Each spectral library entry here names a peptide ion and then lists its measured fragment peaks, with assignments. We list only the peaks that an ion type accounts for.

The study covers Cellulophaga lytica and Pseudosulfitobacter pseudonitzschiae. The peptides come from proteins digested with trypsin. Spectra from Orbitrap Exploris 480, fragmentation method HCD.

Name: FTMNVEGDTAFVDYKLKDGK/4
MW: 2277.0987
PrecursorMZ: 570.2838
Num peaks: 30
102.06 950 imm(E)
104.05 344 imm(M)
120.08 999 imm(F)
129.10 908 y1-H2O
136.08 249 imm(Y)
147.11 324 y1
201.12 299 internal VE-CO
204.13 454 y2
221.13 224 a2
229.12 200 internal VE
246.09 209 internal MN
319.16 206 y3
447.26 210 y4
483.77 201 y8^2
494.21 531 b4
524.29 216 y9-H2O^2
533.30 364 y9^2
576.25 235 b5-NH3
593.28 468 b5
606.84 788 y10^2
642.35 648 y11^2
692.88 363 y12^2
750.40 201 y13^2
769.89 359 y14-H2O^2
778.90 761 y14^2
834.42 199 y15-H2O^2
851.50 281 y7
966.52 474 y8
1065.59 274 y9
1212.66 235 y10
Est. probability: 0.99

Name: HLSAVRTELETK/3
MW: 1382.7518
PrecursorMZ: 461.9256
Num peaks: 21
102.06 81 imm(E)
110.07 999 imm(H)
129.10 741 y1-H2O
130.09 265 y1-NH3
147.11 386 y1
223.16 553 a2
230.15 123 y2-H2O
248.16 609 y2
251.15 592 b2
447.74 215 b8^2
455.92 169 precursor-H2O^3
490.29 112 y4
504.29 241 b9^2
558.30 79 y10-H2O^2
559.80 81 b10-H2O^2
567.31 654 y10^2
568.81 706 b10^2
614.85 68 y11-H2O^2
619.33 138 y5
623.85 561 y11^2
858.47 105 y7-H2O
Est. probability: 0.99

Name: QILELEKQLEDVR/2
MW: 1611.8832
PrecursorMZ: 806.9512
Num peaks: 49
101.07 20 a1
175.12 77 y1
214.16 282 a2
224.14 53 b2-H2O
242.15 185 b2
243.13 76 internal LE
274.19 757 y2
337.22 44 b3-H2O
338.21 76 b3-NH3
355.23 70 b3
371.19 16 internal QLE
389.21 53 y3
466.27 67 b4-H2O
467.25 97 b4-NH3
484.28 87 b4
518.26 54 y4
565.31 53 y9^2
579.35 26 b5-H2O
580.34 29 b5-NH3
597.36 33 b5
614.31 38 y5-NH3
620.83 24 y10-H2O^2
629.84 71 y10^2
631.34 108 y5
686.38 243 y11^2
708.39 29 b6-H2O
709.38 19 b6-NH3
726.41 33 b6
741.39 30 y6-H2O
742.37 27 y6-NH3
742.92 68 y12^2
759.40 204 y6
797.94 595 precursor-H2O^2
798.44 999 precursor-NH3^2
854.50 27 b7
887.49 272 y7
964.55 22 b8-H2O
965.53 29 b8-NH3
982.55 30 b8
998.53 19 y8-H2O
1016.54 302 y8
1078.62 19 b9-NH3
1129.62 300 y9
1240.66 29 y10-H2O
1258.67 248 y10
1321.70 71 b11-H2O
1322.70 141 b11-NH3
1339.71 110 b11
1371.75 359 y11
Est. probability: 0.99

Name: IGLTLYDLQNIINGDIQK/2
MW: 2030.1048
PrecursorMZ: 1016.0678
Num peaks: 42
129.10 93 y1-H2O
147.11 131 y1
171.11 138 b2
187.14 165 internal LT-CO
215.14 230 internal LT
242.15 90 internal LQ
254.15 269 internal GLT-H2O
257.16 109 y2-H2O
258.14 164 y2-NH3
272.16 291 internal GLT
275.17 239 y2
284.20 203 b3
357.25 135 a4
367.23 913 b4-H2O
385.24 711 b4
388.26 249 y3
392.18 127 internal LYD
400.18 107 internal INGD
470.33 228 a5
480.32 232 b5-H2O
493.23 114 internal TLYD
498.33 207 b5
503.28 162 y4
560.30 482 y5
643.38 128 b6-H2O
657.32 115 y6-NH3
661.40 95 b6
674.35 999 y6
758.41 166 b7-H2O
776.42 293 b7
787.43 889 y7
900.51 346 y8
1125.59 306 y10-NH3
1131.61 124 b10
1142.62 538 y10
1244.69 143 b11
1255.70 464 y11
1353.70 118 y12-NH3
1370.73 817 y12
1516.77 116 y13-NH3
1533.79 736 y13
1646.89 191 y14
Est. probability: 0.90